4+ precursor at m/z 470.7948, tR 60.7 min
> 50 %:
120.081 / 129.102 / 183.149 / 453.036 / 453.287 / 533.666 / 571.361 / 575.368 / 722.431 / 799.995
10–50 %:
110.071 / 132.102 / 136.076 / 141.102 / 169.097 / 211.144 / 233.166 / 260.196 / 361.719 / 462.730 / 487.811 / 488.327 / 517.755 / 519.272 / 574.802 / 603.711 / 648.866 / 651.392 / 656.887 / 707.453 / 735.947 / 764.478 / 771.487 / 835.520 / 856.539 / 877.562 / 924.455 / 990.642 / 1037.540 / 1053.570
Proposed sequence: APLGGAPRLVLLFSGKRK
Confidence: 99%
Could also be: none
PTMs: none
Formula: C87H150N26O20
Error: -1.0 ppm
Matched intensity: 69%
Bond coverage: 9 of 17
Protein match: Phosphomevalonate kinase (PMVK, Q15126)
Protein positions: 2-19
Species: Homo sapiens
Neutral mass: 1879.150 Da
Residues the ladder does not order: G5-A6, P7-L11, G15-K18
Fragment annotation: 120.081 is immonium F, 129.102 is y1-18, 141.102 is a2, 169.097 is b2, 183.149 is internal PL-28, 211.144 is internal PL, 361.719 is y6^2+, 453.036 is y17^4+, 453.287 is y17^4+ isotope, 488.327 is y4, 533.666 is y15^3+, 571.361 is y16^3+, 575.368 is y5, 603.711 is y17^3+, 707.453 is y12^2+, 722.431 is y6, 771.487 is y14^2+, 799.995 is y15^2+, 835.520 is y7, 856.539 is y16^2+

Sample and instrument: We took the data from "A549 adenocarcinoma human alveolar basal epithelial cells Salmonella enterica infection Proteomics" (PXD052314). The study's record names Escherichia coli and Homo sapiens. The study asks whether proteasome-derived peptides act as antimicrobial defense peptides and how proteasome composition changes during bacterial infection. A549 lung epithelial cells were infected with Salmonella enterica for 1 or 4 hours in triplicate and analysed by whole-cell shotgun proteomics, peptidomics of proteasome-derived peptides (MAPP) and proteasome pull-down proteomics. Experimental condition: strain: A549; material: cells. The peptides under study were measured in the absence of a protease digestion step. Fragment spectra were generated by HCD and measured on Orbitrap Exploris 480.